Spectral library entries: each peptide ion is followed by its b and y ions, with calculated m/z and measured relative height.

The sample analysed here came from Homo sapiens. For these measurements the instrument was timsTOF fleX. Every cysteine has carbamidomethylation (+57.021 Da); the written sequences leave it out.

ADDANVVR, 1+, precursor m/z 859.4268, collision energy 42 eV
	mz = 373.135; height = 100; assignment = b(4)
	mz = 487.299; height = 39; assignment = y(4)
	mz = 558.336; height = 44; assignment = y(5)
	mz = 586.247; height = 43; assignment = b(6)
	mz = 673.363; height = 54; assignment = y(6)
	mz = 685.315; height = 48; assignment = b(7)

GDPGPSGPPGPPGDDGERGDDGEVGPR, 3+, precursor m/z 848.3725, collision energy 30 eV
	mz = 424.183; height = 74; assignment = b(5)
	mz = 511.215; height = 99; assignment = b(6)
	mz = 568.236; height = 100; assignment = b(7)
	mz = 939.914; height = 52; assignment = y(19)^2
	mz = 988.441; height = 38; assignment = y(20)^2
	mz = 1016.951; height = 72; assignment = y(21)^2
	mz = 1058.428; height = 53; assignment = b(23)^2

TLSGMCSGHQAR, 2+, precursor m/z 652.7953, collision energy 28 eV
	mz = 246.156; height = 100; assignment = y(2)
	mz = 302.171; height = 33; assignment = b(3)
	mz = 374.215; height = 69; assignment = y(3)
	mz = 511.274; height = 73; assignment = y(4)
	mz = 568.295; height = 79; assignment = y(5)
	mz = 650.264; height = 62; assignment = b(6)
	mz = 655.327; height = 18; assignment = y(6)
	mz = 815.358; height = 59; assignment = y(7)
	mz = 931.376; height = 53; assignment = b(9)
	mz = 946.398; height = 42; assignment = y(8)
	mz = 1003.420; height = 49; assignment = y(9)
	mz = 1059.435; height = 18; assignment = b(10)
	mz = 1090.452; height = 77; assignment = y(10)
	mz = 1130.472; height = 48; assignment = b(11)

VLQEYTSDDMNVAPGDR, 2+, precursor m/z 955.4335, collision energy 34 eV
	mz = 444.220; height = 100; assignment = y(4)
	mz = 974.436; height = 64; assignment = y(9)
	mz = 1176.495; height = 31; assignment = y(11)
	mz = 1182.498; height = 58; assignment = b(10)
	mz = 1395.610; height = 82; assignment = b(12)

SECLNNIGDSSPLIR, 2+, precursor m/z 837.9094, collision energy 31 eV
	mz = 377.113; height = 33; assignment = b(3)
	mz = 490.197; height = 62; assignment = b(4)
	mz = 498.340; height = 46; assignment = y(4)
	mz = 585.372; height = 31; assignment = y(5)
	mz = 604.240; height = 34; assignment = b(5)
	mz = 672.404; height = 34; assignment = y(6)
	mz = 718.282; height = 24; assignment = b(6)
	mz = 787.431; height = 28; assignment = y(7)
	mz = 831.367; height = 100; assignment = b(7)
	mz = 844.452; height = 60; assignment = y(8)
	mz = 888.388; height = 23; assignment = b(8)
	mz = 957.536; height = 20; assignment = y(9)
	mz = 1003.415; height = 8; assignment = b(9)
	mz = 1071.579; height = 29; assignment = y(10)
	mz = 1177.479; height = 47; assignment = b(11)
	mz = 1185.622; height = 29; assignment = y(11)

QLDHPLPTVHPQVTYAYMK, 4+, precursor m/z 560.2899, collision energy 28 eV
	mz = 494.236; height = 84; assignment = b(4)
	mz = 512.254; height = 49; assignment = y(4)
	mz = 618.330; height = 100; assignment = b(11)^2
	mz = 675.317; height = 76; assignment = y(5)
	mz = 767.890; height = 67; assignment = y(13)^2
	mz = 776.365; height = 72; assignment = y(6)
	mz = 824.432; height = 97; assignment = y(14)^2
	mz = 1100.545; height = 61; assignment = y(9)

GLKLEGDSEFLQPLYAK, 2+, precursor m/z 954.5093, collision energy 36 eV
	mz = 381.213; height = 100; assignment = y(3)
	mz = 591.350; height = 27; assignment = y(5)
	mz = 713.383; height = 100; assignment = b(7)
	mz = 719.409; height = 55; assignment = y(6)
	mz = 1367.684; height = 30; assignment = y(12)

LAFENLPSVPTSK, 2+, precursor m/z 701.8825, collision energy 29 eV
	mz = 332.197; height = 67; assignment = b(3)
	mz = 432.245; height = 100; assignment = y(4)
	mz = 688.366; height = 93; assignment = b(6)
	mz = 715.398; height = 61; assignment = y(7)
	mz = 942.525; height = 68; assignment = y(9)

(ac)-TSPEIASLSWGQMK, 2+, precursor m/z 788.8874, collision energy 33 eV
	mz = 278.153; height = 64; assignment = y(2)
	mz = 328.150; height = 56; assignment = b(3)
	mz = 406.212; height = 58; assignment = y(3)
	mz = 457.193; height = 64; assignment = b(4)
	mz = 463.233; height = 49; assignment = y(4)
	mz = 570.277; height = 51; assignment = b(5)
	mz = 641.314; height = 93; assignment = b(6)
	mz = 649.313; height = 41; assignment = y(5)
	mz = 728.346; height = 69; assignment = b(7)
	mz = 736.345; height = 53; assignment = y(6)
	mz = 841.430; height = 18; assignment = b(8)
	mz = 849.429; height = 18; assignment = y(7)
	mz = 928.462; height = 53; assignment = b(9)
	mz = 936.461; height = 34; assignment = y(8)
	mz = 1007.498; height = 100; assignment = y(9)
	mz = 1120.582; height = 19; assignment = y(10)
	mz = 1249.625; height = 24; assignment = y(11)
	mz = 1346.677; height = 48; assignment = y(12)

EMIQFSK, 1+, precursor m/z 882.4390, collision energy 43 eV
	mz = 374.174; height = 93; assignment = b(3)
	mz = 381.213; height = 73; assignment = y(3)
	mz = 509.272; height = 70; assignment = y(4)
	mz = 622.356; height = 77; assignment = y(5)
	mz = 649.301; height = 100; assignment = b(5)
	mz = 753.396; height = 38; assignment = y(6)

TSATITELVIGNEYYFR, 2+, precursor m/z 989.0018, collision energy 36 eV
	mz = 322.187; height = 28; assignment = y(2)
	mz = 361.172; height = 49; assignment = b(4)
	mz = 474.256; height = 52; assignment = b(5)
	mz = 485.251; height = 73; assignment = y(3)
	mz = 575.304; height = 79; assignment = b(6)
	mz = 648.314; height = 44; assignment = y(4)
	mz = 704.346; height = 47; assignment = b(7)
	mz = 777.357; height = 100; assignment = y(5)
	mz = 817.430; height = 18; assignment = b(8)
	mz = 891.400; height = 20; assignment = y(6)
	mz = 916.499; height = 45; assignment = b(9)
	mz = 948.421; height = 95; assignment = y(7)
	mz = 1029.583; height = 93; assignment = b(10)
	mz = 1061.505; height = 47; assignment = y(8)
	mz = 1086.604; height = 28; assignment = b(11)
	mz = 1160.573; height = 48; assignment = y(9)
	mz = 1273.658; height = 40; assignment = y(10)
	mz = 1402.700; height = 36; assignment = y(11)
	mz = 1492.753; height = 20; assignment = b(14)
	mz = 1503.748; height = 30; assignment = y(12)